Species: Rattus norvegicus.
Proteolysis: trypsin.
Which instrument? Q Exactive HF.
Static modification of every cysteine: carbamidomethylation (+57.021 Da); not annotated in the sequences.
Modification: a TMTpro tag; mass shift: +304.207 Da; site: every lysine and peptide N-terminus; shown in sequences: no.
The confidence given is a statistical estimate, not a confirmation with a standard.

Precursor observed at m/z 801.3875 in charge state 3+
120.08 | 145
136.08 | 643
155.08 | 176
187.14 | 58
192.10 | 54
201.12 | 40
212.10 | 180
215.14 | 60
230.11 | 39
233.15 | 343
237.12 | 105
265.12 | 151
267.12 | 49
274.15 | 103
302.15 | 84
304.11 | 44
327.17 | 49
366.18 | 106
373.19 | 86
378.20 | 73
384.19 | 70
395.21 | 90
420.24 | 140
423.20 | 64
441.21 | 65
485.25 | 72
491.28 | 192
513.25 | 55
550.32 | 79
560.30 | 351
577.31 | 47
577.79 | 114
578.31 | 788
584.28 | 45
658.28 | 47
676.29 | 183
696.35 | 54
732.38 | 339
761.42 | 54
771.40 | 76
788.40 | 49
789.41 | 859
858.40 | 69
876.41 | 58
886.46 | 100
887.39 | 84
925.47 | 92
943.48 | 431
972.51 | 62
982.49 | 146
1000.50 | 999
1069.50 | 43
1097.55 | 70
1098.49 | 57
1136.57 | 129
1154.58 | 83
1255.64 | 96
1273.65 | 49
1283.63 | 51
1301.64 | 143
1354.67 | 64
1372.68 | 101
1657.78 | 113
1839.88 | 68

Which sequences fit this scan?
DASPGGPGGPGFASTDISMYTL [confident, 99%]

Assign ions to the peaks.
120.08 → imm(F)
136.08 → imm(Y)
155.08 → int(PG)
201.12 → int(IS)
212.10 → int(PGG)
215.14 → y2-H2O
233.15 → y2
237.12 → int(YT-CO)
265.12 → int(YT)
302.15 → int(PGF)
304.11 → int(STD)
366.18 → int(PGGPG)
373.19 → int(PGFA)
378.20 → y3-H2O
420.24 → b1
423.20 → int(PGGPGG)
491.28 → b2
513.25 → int(PGGPGF)
550.32 → a3
560.30 → b3-H2O
578.31 → b3
732.38 → b5
761.42 → a6
771.40 → b6-H2O
789.41 → b6
886.46 → b7
925.47 → b8-H2O
943.48 → b8
972.51 → a9
982.49 → b9-H2O
1000.50 → b9
1097.55 → b10
1136.57 → b11-H2O
1154.58 → b11
1273.65 → a12
1283.63 → b12-H2O
1301.64 → b12
1354.67 → b13-H2O
1372.68 → b13
1657.78 → b16-H2O

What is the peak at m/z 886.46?
The peak at m/z 886.46 is assigned to b7, which represents the first 7 residues (DASPGGP), charge 1+.

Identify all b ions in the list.
b1, b2, b3, b5, b6, b7, b8, b9, b10, b11, b12 and b13.

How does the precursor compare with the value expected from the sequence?
Error -1.1 ppm vs. calculated m/z 801.3884.